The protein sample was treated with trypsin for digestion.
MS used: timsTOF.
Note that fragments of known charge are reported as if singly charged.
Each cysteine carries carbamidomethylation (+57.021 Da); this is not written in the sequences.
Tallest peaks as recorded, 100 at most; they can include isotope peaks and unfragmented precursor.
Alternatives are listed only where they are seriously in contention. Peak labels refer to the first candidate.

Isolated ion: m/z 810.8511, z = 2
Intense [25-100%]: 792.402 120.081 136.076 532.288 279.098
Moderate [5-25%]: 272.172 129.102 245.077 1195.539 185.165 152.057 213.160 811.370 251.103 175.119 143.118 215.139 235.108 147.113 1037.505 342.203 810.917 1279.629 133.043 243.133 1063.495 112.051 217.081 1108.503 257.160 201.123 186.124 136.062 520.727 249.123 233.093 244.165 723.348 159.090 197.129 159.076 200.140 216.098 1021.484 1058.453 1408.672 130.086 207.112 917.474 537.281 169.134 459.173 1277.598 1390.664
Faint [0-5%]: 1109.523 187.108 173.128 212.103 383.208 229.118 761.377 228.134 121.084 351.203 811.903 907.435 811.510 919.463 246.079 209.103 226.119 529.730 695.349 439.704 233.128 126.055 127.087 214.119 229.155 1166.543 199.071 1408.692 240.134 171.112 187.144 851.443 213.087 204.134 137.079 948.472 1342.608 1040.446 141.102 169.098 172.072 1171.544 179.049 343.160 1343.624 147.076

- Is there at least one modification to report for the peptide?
  No.

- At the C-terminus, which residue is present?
  That is arginine (R).

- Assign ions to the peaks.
  175.12 → y1
272.17 → y2
532.29 → y4
695.35 → y5
792.40 → y6
907.44 → y7
1021.48 → y8
1108.50 → y9
1195.54 → y10
1342.61 → y11
279.10 → b2
251.10 → a2
207.11 → int. FS-CO
213.09 → int. DP
235.11 → int. FS
120.08 → imm. F
136.08 → imm. Y
121.08 → imm. F M+1
137.08 → imm. Y M+1

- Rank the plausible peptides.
  1. YDFSSNDPYPYPR (99%)

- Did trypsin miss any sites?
  No missed sites.

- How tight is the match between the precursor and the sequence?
  Using the theoretical m/z of 810.8519, one obtains an error of -1.0 ppm.